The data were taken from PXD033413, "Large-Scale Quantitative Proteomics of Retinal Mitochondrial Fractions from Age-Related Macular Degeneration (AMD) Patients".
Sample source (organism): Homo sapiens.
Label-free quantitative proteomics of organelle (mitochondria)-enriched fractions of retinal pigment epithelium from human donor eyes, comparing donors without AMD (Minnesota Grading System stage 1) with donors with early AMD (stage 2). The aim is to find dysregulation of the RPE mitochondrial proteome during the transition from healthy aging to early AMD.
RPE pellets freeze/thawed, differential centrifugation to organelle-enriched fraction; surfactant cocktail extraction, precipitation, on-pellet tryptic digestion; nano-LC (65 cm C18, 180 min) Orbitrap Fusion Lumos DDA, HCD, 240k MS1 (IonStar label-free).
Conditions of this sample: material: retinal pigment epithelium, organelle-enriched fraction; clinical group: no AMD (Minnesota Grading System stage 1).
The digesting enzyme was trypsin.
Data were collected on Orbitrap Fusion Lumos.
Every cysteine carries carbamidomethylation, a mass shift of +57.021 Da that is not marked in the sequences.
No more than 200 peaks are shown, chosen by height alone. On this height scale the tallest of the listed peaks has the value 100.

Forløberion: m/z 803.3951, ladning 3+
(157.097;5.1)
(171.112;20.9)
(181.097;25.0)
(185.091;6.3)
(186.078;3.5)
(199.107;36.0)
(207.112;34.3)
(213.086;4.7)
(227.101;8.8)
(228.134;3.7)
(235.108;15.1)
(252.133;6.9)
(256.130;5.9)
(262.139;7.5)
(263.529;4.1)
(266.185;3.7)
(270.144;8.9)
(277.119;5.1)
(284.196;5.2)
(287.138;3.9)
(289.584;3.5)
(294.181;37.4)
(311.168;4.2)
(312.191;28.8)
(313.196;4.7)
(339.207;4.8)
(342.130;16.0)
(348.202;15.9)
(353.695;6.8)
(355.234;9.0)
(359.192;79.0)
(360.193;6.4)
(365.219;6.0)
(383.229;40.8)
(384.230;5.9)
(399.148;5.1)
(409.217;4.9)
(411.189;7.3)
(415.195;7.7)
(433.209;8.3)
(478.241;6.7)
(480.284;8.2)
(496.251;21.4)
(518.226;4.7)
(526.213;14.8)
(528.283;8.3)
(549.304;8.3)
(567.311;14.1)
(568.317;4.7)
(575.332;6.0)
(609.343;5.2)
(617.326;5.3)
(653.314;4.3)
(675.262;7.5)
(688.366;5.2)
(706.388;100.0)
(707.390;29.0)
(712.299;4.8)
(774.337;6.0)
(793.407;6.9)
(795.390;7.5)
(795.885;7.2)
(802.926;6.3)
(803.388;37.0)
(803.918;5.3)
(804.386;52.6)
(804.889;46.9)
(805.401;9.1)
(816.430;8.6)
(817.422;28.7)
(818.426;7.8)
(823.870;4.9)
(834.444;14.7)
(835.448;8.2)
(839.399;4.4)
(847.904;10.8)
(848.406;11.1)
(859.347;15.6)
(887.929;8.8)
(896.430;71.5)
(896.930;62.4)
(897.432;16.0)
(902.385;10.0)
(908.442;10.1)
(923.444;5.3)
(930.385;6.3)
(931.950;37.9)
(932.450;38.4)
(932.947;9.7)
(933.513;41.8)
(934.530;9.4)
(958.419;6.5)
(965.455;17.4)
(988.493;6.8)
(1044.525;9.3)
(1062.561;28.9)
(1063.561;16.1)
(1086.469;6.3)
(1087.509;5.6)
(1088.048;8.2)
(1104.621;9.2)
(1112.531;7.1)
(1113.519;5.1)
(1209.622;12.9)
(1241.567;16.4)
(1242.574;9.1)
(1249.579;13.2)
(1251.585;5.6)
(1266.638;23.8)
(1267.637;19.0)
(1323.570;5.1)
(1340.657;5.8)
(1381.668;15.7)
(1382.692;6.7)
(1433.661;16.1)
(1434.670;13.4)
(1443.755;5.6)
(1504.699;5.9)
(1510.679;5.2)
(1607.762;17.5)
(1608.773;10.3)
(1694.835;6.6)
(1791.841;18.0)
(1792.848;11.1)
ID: YAPTIAPSPEDGFEVQPLHPDK
Probability: 0.99
Not ruled out: none
Modified residues: none
Calculated monoisotopic mass: 2407.1696 Da
Precursor mass error: -2.5 ppm
Share of listed intensity explained: 72%
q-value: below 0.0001
From protein: Sodium- and chloride-dependent glycine transporter 1 (SLC6A9, P48067)
Organism: Homo sapiens
Precursor neutral mass: 2407.163 Da
Marked peaks: 157.097 int PS-CO, 171.112 int PT-CO, 181.097 int PT-H2O, 185.091 int PS, 199.107 int PT, 207.112 a2+, 213.086 int PD, 227.101 int PE, 228.134 int VQ, 235.108 b2+, 252.133 int APT-H2O, 256.130 int APS, 262.139 y2+, 270.144 int APT, 277.119 int FE, 294.181 int PTI-H2O, 312.191 int PTI, 313.196 int PTI M+1, 342.130 int PED, 348.202 int PLH, 353.695 y6++, 359.192 y3+, 360.193 y3+ M+1, 383.229 int APTI, 384.230 int APTI M+1, 399.148 int PEDG, 409.217 y7-NH3++, 411.189 int PSPE, 415.195 b4-H2O+, 433.209 b4+, 478.241 y4-H2O+, 480.284 int PTIAP, 496.251 y4+, 526.213 int PSPED, 528.283 b5-H2O+, 567.311 int PTIAPS, 568.317 int PTIAPS M+1, 609.343 y5+, 617.326 b6+, 675.262 int PEDGFE, 688.366 y6-H2O+, 706.388 y6+, 707.390 y6+ M+1, 795.390 y14-H2O++, 795.885 y14-H2O++ M+1, 816.430 y7-H2O+, 817.422 y7-NH3+, 818.426 y7-NH3+ M+1, 834.444 y7+, 835.448 y7+ M+1, 839.399 y15-NH3++, 847.904 y15++, 848.406 y15++ M+1, 887.929 y16-NH3++, 896.430 y16++, 896.930 y16++ M+1, 897.432 y16++ M+2, 923.444 y17-NH3++, 931.950 y17++, 932.450 y17++ M+1, 932.947 y17++ M+2, 933.513 y8+, 988.493 y18++, 1062.561 y9+, 1063.561 y9+ M+1, 1209.622 y10+, 1266.638 y11+, 1267.637 y11+ M+1, 1381.668 y12+, 1607.762 y14+, 1608.773 y14+ M+1, 1791.841 y16+, 1792.848 y16+ M+1